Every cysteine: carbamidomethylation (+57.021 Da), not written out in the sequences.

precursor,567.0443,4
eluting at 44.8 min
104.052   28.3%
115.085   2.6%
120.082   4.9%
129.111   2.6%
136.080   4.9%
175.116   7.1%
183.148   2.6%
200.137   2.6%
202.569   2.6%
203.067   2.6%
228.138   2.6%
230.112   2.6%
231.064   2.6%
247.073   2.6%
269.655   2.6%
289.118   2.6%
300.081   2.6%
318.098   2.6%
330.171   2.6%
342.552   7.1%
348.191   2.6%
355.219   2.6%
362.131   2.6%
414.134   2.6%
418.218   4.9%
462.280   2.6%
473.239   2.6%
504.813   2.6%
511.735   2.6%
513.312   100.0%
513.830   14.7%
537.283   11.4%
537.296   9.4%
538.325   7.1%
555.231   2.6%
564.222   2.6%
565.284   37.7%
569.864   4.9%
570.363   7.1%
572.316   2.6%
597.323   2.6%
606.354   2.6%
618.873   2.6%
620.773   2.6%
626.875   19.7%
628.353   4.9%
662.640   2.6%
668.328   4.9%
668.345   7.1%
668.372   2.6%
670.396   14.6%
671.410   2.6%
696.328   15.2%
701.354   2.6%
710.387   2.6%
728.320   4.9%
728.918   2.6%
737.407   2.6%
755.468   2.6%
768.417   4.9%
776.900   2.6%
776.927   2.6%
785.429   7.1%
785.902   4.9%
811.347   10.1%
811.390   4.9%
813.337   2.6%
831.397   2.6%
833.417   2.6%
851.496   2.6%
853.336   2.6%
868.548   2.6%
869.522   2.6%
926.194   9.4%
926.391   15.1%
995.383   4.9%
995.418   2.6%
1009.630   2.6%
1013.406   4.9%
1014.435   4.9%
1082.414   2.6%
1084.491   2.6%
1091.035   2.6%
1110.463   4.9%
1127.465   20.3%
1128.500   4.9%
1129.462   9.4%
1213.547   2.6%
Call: RFGGFMDDSNIPTQALALRR - strong, 90%
PTMs: none
Calculated mass: 2264.1484 Da
Error: -0.1 ppm
Explained intensity: 63%
Bonds covered: 9 of 19
Measured neutral mass: 2264.148 Da
Order not shown by the fragments: R1-G4, P12-R19
Peak identities:
y1 175.116
y9^2 513.312
y9^3 342.552
y10^2 569.864
y11^2 626.875
y12^2 670.396
y14^2 785.429
b4 418.218
b5 565.284
b6 696.328
b7 811.347
b8 926.391
b9 1013.406
b10 1127.465
b10^2 564.222
b11^2 620.773
y9-NH3^2 504.813
y14-NH3^2 776.900
b9-H2O 995.418
b10-NH3 1110.463
b10-H2O^2 555.231
a1 129.111
a5 537.296
a6 668.328
int NI-CO 200.137
int DS 203.067
int NI 228.138
int TQ 230.112
int DD 231.064
int MD 247.073
int DDS-H2O 300.081
int DDS 318.098
imm. M 104.052
imm. F 120.082

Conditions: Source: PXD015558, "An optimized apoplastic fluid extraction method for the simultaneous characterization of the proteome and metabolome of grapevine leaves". The sample was sourced from Vitis vinifera. Sample conditions: material: leaf apoplastic fluid; extract: apoplastic proteins, methanol/ammonium acetate precipitated, in-gel trypsin digest. Protease: trypsin. The measurements were made on TripleTOF 6600.